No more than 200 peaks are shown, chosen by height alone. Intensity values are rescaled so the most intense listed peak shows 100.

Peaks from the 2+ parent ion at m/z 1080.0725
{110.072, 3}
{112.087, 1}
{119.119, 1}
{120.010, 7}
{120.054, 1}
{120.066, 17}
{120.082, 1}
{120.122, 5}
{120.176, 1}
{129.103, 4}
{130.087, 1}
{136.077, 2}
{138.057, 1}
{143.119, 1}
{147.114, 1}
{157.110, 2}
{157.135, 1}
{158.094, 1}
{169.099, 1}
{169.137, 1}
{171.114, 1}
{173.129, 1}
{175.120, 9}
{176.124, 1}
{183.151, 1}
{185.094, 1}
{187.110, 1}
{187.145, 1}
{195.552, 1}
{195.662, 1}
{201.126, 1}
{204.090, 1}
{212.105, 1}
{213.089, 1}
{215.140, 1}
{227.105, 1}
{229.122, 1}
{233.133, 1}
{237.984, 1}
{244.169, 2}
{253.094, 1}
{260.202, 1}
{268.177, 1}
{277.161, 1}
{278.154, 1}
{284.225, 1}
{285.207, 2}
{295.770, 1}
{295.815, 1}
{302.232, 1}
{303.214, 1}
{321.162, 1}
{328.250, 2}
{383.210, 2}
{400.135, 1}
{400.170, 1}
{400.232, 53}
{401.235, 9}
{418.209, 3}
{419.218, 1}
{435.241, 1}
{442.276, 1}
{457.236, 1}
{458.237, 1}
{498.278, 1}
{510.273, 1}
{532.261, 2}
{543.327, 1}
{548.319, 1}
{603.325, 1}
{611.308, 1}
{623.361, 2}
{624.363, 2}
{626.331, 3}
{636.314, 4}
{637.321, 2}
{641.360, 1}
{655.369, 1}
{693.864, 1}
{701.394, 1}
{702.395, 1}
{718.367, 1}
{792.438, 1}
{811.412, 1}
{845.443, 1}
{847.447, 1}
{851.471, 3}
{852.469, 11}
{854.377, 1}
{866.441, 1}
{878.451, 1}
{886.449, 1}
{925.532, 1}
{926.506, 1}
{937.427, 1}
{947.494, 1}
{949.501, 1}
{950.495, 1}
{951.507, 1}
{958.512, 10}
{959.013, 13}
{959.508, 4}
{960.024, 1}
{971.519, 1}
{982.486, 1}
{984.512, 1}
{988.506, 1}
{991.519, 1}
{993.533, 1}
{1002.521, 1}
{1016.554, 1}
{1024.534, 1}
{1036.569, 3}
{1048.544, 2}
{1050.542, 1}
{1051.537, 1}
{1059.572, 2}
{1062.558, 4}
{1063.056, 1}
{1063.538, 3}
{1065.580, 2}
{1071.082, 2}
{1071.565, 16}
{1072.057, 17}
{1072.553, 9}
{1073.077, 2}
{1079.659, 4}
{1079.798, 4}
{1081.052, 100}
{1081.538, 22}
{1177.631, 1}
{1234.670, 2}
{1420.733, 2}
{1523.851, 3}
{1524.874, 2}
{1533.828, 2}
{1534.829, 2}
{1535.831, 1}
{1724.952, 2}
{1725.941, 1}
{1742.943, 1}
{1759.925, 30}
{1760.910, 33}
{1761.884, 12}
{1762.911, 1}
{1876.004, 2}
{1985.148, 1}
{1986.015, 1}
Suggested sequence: RKDPELWGSVLLESNPYR
Posterior probability: 99%
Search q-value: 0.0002
Source protein: Clathrin heavy chain 1 (CLTC, Q00610)
Protein positions: 950-967
Assignments: 112.087 [imm(R-NH3)], 136.077 [imm(Y)], 157.110 [y_1-H2O], 158.094 [y_1-NH3], 169.099 [internal SV-H2O], 175.120 [y_1], 176.124 [y_1 M+1], 185.094 [internal DP-CO], 187.110 [internal SV], 212.105 [internal NP], 213.089 [internal DP], 227.105 [internal PE], 268.177 [b_2-NH3], 285.207 [b_2], 321.162 [y_2-NH3], 383.210 [b_3-NH3], 400.232 [b_3], 401.235 [b_3 M+1], 418.209 [y_3-NH3], 435.241 [y_3], 532.261 [y_4-NH3], 626.331 [b_5], 636.314 [y_5], 637.321 [y_5 M+1], 641.360 [b_11²⁺], 878.451 [y_7], 984.512 [b_17-NH3²⁺], 991.519 [y_8], 1071.082 [p-H2O²⁺], 1071.565 [p-NH3²⁺], 1177.631 [y_10], 1234.670 [y_11], 1420.733 [y_12], 1523.851 [b_13], 1533.828 [y_13], 1534.829 [y_13 M+1], 1535.831 [y_13 M+2], 1759.925 [y_15], 1986.015 [y_17-NH3]

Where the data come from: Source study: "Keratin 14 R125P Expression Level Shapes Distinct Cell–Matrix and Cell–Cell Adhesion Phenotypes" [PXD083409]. Biological source: Homo sapiens. Conditions of this sample: material: integrin adhesion complexes from keratinocytes; time: 72 h culture; extract: DTBP-crosslinked integrin adhesion complex isolation, in-gel trypsin digestion. enzyme=trypsin. The spectra were recorded on Q Exactive HF.